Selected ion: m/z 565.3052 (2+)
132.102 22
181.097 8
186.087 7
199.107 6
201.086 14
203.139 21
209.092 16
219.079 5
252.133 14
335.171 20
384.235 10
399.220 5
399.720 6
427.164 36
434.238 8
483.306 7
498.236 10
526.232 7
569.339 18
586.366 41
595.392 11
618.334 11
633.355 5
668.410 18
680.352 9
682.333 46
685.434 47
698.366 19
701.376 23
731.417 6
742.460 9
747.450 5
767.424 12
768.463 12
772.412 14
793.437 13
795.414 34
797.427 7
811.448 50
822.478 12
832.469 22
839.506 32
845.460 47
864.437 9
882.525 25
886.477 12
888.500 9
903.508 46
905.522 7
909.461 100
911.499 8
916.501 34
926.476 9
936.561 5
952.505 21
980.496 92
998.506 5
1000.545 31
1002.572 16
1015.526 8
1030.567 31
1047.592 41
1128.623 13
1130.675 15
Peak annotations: y1 = 132.10, y2 = 203.14, y5 = 586.37, y6 = 685.43, y7 = 832.47, y8 = 903.51, b9 = 998.51, y5-NH3 = 569.34, y6-NH3 = 668.41, y8-CH4SO = 839.51, y8-NH3 = 886.48, y9-CH4SO = 936.56, b2-H2O = 209.09, b4-H2O = 427.16, b5-H2O = 526.23, b6-H2O = 682.33, b7-H2O = 795.41, b8-H2O = 909.46, b9-H2O = 980.50, a2 = 199.11, int(NA) = 186.09, int(AM(+15.99)) = 219.08, int(RIN) = 384.24, int(VRIN) = 483.31
First choice: EPAM(+15.99)VRINAL, probability 0.99
Mods: oxidation on M4 | Formula: C48H84N14O15S | Calculated monoisotopic mass: 1128.5961 Da | Matched intensity: 51% | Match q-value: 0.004 | Source protein: T-complex protein 1 subunit eta (CCT7, Q99832) | Taxon: Homo sapiens | Neutral mass: 1128.596 Da

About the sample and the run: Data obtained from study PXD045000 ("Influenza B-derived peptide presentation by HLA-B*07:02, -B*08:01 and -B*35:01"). The sample was obtained from Homo sapiens. Cryomilled cell lysis, HLA-I immunoaffinity purification with W6/32, acid elution, RP-HPLC fractionation pooled into 9 pools, iRT peptides spiked; DDA LC-MS/MS on Q Exactive Plus. Experimental condition: strain: C1R.B*07:02; material: B-lymphoblastoid cells; genotype: transfected with HLA-B*07:02; treatment: uninfected; extract: HLA class I peptides immunopurified with W6/32 antibody; fraction: pool 1. The peptides under study were measured in the absence of a protease digestion step.